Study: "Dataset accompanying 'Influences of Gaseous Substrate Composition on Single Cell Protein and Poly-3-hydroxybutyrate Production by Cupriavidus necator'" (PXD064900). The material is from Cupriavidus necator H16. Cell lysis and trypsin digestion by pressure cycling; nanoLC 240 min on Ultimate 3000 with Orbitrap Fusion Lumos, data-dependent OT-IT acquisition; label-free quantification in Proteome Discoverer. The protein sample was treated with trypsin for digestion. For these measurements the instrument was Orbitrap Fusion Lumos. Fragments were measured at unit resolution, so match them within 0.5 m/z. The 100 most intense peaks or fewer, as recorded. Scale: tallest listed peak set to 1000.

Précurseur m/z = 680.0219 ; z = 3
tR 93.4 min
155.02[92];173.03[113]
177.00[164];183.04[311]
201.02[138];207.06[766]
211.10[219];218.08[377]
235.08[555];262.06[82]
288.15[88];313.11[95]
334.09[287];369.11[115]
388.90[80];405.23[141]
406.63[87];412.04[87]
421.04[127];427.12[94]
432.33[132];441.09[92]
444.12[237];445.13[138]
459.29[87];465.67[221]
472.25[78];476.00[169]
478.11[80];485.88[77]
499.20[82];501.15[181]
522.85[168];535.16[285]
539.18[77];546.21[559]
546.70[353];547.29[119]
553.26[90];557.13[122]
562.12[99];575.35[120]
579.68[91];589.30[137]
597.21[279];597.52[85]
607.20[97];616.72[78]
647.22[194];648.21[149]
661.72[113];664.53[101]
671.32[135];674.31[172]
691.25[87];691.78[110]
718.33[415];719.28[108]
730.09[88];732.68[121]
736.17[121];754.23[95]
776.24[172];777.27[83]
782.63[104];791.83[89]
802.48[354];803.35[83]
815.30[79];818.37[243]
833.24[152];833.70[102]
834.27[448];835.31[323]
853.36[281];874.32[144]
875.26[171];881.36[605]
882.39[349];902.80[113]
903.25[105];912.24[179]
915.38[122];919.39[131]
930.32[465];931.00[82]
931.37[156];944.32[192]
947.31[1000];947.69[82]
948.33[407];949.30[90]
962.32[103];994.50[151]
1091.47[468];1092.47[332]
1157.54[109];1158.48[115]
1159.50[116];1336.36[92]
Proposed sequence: KAGEDFEGIPIYASVKDAK
Confidence: 99%
Other possibilities: -
Modifications: none | Elemental formula: C92H144N22O30 | Precursor error: +1.0 ppm | Share of listed intensity explained: 36% | Bond coverage: 10 of 18 | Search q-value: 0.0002 | Neutral mass: 2037.044 Da | Order not shown by the fragments: K1-D5, F6-E7, S14-K16, A18-K19
Ions assigned: 218.08: y2 +AK | 647.22: y6 | 718.33: y7 +A | 881.36: y8 +Y | 994.50: y9 +I | 1091.47: y10 +P | 546.21: y10^2 | 501.15: b5 | 388.90: b7^2 +FE | 834.27: b8 +G | 947.31: b9 +I | 522.85: b10^2 +P | 1157.54: b11 +I | 579.68: b11^2 | 853.36: b16^2 | 201.02: y2-17 | 444.12: y4-17 | 183.04: b2-17 | 369.11: b4-17 | 719.28: y7 iso1 | 882.39: y8 iso1 | 1092.47: y10 iso1